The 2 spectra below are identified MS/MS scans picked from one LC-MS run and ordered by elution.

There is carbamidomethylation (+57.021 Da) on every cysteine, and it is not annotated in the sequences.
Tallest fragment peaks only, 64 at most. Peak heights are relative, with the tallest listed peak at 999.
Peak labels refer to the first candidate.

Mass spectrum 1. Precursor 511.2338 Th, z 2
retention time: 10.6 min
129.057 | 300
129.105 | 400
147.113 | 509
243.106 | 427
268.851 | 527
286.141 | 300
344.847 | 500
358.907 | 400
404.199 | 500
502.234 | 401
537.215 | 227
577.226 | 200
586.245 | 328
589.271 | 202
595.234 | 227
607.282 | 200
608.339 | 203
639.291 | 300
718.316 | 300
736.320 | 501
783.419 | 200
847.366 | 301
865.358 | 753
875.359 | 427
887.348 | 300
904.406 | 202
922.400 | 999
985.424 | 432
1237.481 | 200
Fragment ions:
mz,ion
147.11,y1 +K
607.28,y5
736.32,y6 +E
865.36,y7 +E
922.40,y8 +G
286.14,b3 +VGE
875.36,b8
404.20,y3-H2O
718.32,y6-H2O
847.37,y7-H2O
904.41,y8-H2O
639.29,b7-H2O
129.11,a2
502.23,precursor-H2O²⁺
243.11,internal NAG
Ranked matches:
1) VGEENAGW(diox)K	85%
Mods: dioxidation on W8
Elemental formula: C43H64N12O17
Error: +1.8 ppm
Backbone bonds with an ion: 5 of 8
Observed mass: 1020.453 Da

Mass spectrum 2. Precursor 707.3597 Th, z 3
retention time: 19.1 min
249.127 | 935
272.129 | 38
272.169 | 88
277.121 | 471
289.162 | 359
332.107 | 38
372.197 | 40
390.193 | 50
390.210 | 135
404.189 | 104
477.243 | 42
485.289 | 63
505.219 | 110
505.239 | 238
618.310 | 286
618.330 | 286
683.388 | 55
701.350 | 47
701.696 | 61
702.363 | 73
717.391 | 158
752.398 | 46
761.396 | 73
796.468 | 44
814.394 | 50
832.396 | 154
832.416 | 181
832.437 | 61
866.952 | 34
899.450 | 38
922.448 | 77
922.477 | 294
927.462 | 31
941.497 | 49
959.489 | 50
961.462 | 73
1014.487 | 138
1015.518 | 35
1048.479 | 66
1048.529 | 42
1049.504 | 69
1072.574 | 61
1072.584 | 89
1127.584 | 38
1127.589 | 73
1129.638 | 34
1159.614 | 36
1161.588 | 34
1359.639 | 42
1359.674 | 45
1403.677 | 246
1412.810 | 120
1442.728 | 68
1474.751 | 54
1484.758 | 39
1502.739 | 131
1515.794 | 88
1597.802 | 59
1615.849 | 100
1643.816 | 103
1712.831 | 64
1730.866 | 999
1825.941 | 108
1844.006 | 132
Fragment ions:
mz,ion
289.16,y2 +NR
404.19,y3 +D
505.24,y4 +T
618.33,y5 +L
717.39,y6 +V
832.42,y7 +D
961.46,y8 +E
1048.48,y9 +S
1161.59,y10 +L
1359.67,y12 +PT
1515.79,y13 +R
1643.82,y14 +Q
1730.87,y15 +S
1844.01,y16 +I
922.48,y16²⁺
277.12,b2 +M(diox)L
390.21,b3 +I
477.24,b4 +S
761.40,b6 +QR
959.49,b8 +PT
1072.58,b9 +L
1159.61,b10 +S
1403.68,b12 +ED
702.36,b12²⁺
1502.74,b13 +V
1615.85,b14 +L
272.13,y2-NH3
814.39,y7-H2O
1712.83,y15-H2O
1825.94,y16-H2O
372.20,b3-H2O
941.50,b8-H2O
1484.76,b13-H2O
1597.80,b14-H2O
249.13,a2
1474.75,a13
701.35,precursor-H2O³⁺
701.70,precursor-NH3³⁺
332.11,internal SED
485.29,internal ISQR
Ranked matches:
1) M(diox)LISQRPTLSEDVLTDNR	90%
Mods: dioxidation on M1
Elemental formula: C87H150N26O33S
Error: -0.3 ppm
Backbone bonds with an ion: 14 of 17
Observed mass: 2119.057 Da

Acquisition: Sample conditions: organism: Mycobacterium bovis BCG; medium: Sauton medium; extract: SDS-PAGE gel band, in-gel trypsin digest. Cleavage enzyme: trypsin. Source instrument: TripleTOF 5600.